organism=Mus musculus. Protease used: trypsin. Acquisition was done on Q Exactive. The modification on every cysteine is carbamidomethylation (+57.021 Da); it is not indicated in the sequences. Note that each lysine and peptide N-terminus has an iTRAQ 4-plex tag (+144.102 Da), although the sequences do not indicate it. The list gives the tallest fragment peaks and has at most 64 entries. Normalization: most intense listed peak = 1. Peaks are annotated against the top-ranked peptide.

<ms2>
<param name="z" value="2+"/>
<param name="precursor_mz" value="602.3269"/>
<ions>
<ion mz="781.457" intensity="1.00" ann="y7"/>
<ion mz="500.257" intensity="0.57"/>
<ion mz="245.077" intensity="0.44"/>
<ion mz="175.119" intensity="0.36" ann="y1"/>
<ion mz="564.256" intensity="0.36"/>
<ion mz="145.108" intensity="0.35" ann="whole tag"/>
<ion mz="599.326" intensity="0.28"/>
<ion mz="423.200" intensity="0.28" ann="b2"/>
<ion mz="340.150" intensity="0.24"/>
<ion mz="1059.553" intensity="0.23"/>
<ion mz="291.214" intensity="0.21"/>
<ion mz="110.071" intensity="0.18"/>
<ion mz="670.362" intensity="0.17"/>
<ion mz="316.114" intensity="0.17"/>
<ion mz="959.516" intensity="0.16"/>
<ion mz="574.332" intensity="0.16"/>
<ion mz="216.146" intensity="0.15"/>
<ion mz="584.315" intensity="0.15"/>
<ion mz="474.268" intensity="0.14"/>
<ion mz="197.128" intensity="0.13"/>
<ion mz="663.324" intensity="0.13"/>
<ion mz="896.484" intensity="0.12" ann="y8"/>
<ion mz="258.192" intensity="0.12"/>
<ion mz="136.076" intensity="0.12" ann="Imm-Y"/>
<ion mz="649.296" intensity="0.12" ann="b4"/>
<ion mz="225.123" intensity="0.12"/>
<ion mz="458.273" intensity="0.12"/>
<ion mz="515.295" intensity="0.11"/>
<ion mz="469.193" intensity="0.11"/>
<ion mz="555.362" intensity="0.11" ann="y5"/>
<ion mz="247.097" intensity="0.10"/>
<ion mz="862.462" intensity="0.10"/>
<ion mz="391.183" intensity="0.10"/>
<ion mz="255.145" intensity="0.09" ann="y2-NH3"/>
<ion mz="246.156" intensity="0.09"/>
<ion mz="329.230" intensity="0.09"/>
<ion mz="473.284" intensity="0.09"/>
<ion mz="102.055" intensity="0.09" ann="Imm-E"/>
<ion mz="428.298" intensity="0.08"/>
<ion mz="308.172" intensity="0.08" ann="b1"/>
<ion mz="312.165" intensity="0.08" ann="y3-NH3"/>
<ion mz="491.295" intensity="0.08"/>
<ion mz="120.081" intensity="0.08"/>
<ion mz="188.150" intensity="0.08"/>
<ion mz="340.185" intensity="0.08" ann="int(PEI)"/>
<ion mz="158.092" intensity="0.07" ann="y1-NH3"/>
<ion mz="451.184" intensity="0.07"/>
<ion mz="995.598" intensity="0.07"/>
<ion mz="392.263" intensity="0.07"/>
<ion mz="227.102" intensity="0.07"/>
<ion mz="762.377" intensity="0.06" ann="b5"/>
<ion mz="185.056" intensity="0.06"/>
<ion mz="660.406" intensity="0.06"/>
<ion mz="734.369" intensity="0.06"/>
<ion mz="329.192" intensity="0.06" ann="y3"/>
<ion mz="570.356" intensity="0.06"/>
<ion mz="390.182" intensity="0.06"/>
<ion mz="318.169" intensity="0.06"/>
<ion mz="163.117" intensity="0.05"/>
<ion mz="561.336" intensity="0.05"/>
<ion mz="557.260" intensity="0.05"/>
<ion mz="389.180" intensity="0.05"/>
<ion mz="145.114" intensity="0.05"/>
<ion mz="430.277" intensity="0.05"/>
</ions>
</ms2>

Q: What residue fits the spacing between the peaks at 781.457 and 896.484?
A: Delta = 115.027; match: aspartate (D) (residue mass 115.027).

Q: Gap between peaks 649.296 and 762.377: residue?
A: It works out to 113.081, which fits leucine or isoleucine (L/I) (residue mass 113.084).

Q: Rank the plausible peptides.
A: YDPEIIGPR
Assignment confidence: near certain, 99%

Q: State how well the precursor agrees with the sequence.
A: Theory gives m/z 602.3281; the error is then -2.1 ppm.

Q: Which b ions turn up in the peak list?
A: b1, b2, b4 and b5.

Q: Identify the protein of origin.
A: Copper-transporting ATPase 1 (Atp7a, Q64430), residues 599 to 607.

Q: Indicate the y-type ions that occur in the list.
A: y1, y3, y5, y7 and y8.